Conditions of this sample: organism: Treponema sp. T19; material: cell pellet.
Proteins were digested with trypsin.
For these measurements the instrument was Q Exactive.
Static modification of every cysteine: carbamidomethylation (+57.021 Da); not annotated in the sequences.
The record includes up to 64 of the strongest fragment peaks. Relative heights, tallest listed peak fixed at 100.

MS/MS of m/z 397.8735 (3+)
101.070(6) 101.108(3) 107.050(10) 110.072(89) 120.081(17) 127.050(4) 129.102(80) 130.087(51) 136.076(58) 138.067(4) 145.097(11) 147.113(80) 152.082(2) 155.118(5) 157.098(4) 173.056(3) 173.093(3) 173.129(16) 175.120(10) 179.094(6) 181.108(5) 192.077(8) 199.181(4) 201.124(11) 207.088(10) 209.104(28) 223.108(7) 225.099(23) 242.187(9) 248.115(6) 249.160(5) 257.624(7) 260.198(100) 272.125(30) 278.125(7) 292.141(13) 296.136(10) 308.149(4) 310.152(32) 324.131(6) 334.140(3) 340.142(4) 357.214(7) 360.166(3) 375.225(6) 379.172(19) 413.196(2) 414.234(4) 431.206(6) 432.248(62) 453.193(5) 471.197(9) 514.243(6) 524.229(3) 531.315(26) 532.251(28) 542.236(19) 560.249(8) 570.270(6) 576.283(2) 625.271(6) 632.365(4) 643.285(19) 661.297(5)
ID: TAHSYTVGDLK (very strong)
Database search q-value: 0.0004
Protein match: Uncharacterized protein (HMPREF9195_00579, A0AA87NTL1)
Residues the ladder does not order: T1-A2, S4-Y5
Fragment assignments: 147.113 y1 +K | 260.198 y2 +L | 375.225 y3 +D | 432.248 y4 +G | 531.315 y5 +V | 632.365 y6 +T | 173.093 b2 +TA | 310.152 b3 +H | 560.249 b5 +SY | 661.297 b6 +T | 129.102 y1-H2O | 130.087 y1-NH3 | 242.187 y2-H2O | 357.214 y3-H2O | 414.234 y4-H2O | 292.141 b3-H2O | 379.172 b4-H2O | 542.236 b5-H2O | 643.285 b6-H2O | 514.243 b10-H2O²⁺ | 145.097 a2 | 532.251 a5 | 157.098 int(VG) | 173.056 int(GD) | 173.129 int(TV-CO) | 181.108 int(AH-CO) | 201.124 int(TV) | 207.088 int(HS-H2O) | 209.104 int(AH) | 225.099 int(HS) | 272.125 int(VGD) | 278.125 int(AHS-H2O) | 296.136 int(AHS) | 101.108 imm. K | 110.072 imm. H | 136.076 imm. Y